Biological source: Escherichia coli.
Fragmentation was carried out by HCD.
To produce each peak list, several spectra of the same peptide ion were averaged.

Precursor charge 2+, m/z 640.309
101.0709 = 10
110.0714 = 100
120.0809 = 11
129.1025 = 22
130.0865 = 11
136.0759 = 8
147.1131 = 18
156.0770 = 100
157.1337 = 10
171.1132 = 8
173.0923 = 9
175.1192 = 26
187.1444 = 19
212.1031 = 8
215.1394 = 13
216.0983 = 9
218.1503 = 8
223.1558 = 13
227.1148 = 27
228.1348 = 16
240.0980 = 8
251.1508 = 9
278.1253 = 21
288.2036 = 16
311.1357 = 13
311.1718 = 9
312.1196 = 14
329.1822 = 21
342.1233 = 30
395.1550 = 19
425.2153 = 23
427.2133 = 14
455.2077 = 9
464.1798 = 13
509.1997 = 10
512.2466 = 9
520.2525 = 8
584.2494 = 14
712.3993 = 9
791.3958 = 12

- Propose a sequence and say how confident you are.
  * M[Oxidation]GHIELASPTAH | confident, 99%

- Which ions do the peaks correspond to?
  y1 at 156.0770, imm H at 110.0714, b3 at 342.1233, y2 at 227.1148, y4 at 425.2153, b3-CH4SO at 278.1253, b5 at 584.2494, a4 at 427.2133, int. HI-CO at 223.1558, b8-CH4SO at 791.3958, y5 at 512.2466, int. HI at 251.1508, b4 at 455.2077, int. TA at 173.0923, b5-CH4SO at 520.2525